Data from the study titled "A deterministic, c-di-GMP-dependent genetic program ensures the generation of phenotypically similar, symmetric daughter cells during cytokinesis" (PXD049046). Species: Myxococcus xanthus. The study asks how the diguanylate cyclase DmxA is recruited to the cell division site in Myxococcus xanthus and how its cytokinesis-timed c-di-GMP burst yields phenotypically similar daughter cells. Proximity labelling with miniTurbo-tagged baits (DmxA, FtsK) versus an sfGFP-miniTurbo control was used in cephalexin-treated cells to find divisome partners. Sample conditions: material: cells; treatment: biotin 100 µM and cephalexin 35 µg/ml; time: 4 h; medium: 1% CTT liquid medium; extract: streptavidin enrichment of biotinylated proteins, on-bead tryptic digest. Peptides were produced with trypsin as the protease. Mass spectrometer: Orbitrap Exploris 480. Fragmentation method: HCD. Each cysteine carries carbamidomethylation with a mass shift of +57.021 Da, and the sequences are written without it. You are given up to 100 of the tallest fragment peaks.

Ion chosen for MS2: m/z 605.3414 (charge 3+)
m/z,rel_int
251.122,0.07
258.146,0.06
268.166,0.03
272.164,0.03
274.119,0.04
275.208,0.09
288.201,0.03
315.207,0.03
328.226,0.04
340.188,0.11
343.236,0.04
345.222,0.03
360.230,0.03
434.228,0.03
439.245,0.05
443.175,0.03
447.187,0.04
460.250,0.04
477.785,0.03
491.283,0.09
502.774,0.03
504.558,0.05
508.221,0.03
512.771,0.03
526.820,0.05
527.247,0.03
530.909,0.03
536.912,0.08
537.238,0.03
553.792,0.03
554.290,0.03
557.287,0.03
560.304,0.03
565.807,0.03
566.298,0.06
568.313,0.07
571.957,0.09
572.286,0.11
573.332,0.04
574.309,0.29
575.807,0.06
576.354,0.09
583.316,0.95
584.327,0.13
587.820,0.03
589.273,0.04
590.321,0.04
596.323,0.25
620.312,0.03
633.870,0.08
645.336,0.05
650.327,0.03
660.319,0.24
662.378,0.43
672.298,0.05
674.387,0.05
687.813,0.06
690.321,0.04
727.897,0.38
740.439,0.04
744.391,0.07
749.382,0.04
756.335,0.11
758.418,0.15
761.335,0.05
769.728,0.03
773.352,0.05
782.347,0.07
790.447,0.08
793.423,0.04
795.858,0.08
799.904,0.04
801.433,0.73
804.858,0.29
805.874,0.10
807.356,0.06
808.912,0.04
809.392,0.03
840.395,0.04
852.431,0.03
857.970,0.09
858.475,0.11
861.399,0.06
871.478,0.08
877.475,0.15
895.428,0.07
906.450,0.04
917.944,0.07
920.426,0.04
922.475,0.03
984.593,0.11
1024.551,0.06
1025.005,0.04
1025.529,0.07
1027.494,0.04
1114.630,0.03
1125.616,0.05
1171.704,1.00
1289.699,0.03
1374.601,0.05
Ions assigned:
345.222 y3
740.439 y7
526.820 y10^2
576.354 y11^2
633.870 y12^2
662.378 y13^2
727.897 y14^2
801.433 y15^2
857.970 y16^2
360.230 b3
268.166 internal-PGL
858.475 y16^2 isotope
Rank 1: VLFMGDVVGRPGLQAVR
How sure: secure
Modified residues: none
Calculated monoisotopic mass: 1813.0033 Da
Error: -0.5 ppm
Bond coverage: 9 of 16
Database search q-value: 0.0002
Likely co-fragmented peptide: TPEGAAYTFSWLTDKK/3 at m/z 605.64, with y2 275.208, y4 491.283, b6 527.247, y6 790.447, y7 877.475, y8 1024.551